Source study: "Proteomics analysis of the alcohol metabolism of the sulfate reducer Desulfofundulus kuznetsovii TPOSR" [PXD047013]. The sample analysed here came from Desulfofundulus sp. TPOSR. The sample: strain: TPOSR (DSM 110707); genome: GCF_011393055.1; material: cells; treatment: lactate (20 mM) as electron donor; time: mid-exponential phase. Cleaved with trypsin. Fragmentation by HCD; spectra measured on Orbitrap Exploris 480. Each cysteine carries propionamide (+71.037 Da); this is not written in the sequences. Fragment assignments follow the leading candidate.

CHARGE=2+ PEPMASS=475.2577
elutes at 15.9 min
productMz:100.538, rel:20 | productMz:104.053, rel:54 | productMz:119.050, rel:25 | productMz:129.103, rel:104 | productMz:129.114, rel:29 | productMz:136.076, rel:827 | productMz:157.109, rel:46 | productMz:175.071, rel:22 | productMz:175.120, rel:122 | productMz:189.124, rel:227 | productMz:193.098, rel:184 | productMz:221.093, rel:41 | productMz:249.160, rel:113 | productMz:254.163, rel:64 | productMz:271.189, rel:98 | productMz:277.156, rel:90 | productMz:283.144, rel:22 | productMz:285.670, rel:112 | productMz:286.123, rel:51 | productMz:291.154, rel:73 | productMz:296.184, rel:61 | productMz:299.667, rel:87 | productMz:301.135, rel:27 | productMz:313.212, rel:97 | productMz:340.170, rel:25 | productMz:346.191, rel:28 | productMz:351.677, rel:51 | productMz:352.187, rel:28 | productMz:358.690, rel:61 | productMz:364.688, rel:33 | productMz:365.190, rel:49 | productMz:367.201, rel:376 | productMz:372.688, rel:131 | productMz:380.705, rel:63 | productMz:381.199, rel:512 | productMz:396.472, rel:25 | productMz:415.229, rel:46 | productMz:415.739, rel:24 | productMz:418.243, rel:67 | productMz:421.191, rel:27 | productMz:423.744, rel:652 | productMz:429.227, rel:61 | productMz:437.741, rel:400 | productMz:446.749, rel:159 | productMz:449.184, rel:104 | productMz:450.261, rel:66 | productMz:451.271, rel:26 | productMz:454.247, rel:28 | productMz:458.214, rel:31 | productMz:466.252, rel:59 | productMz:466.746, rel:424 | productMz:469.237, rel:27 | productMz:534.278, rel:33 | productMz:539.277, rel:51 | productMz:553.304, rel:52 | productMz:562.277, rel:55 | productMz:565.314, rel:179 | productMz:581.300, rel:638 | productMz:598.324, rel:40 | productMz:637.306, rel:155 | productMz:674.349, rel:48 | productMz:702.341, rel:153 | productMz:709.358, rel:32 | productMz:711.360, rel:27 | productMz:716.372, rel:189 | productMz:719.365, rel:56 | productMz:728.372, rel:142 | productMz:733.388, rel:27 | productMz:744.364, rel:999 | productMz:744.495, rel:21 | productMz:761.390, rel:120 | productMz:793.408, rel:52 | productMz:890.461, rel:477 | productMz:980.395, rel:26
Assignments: y2 = 189.12; y3 = 352.19; y6 = 637.31; y7 = 793.41; b2 = 313.21; b5 = 598.32; b5++ = 299.67; b6 = 761.39; b6++ = 381.20; b7++ = 437.74; b2-NH3 = 296.18; b4-NH3 = 450.26; b5-NH3 = 581.30; b5-NH3++ = 291.15; b6-NH3 = 744.36; b6-NH3++ = 372.69; b7-NH3++ = 429.23; a1 = 129.11; precursor-H2O++ = 466.25; precursor-NH3++ = 466.75; YI-CO internal = 249.16; RP internal = 254.16; YI internal = 277.16; PGM internal = 286.12; PGMY internal = 449.18; imm M = 104.05; imm Y = 136.08
Candidates, best first:
1) RRPGMYIG [95%]
Chemical formula: C41H68N14O10S; Error: +4.7 ppm; Intensity explained: 57%; Backbone bonds with an ion: 5 of 7; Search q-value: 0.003; Specificity: one end was not made by the enzyme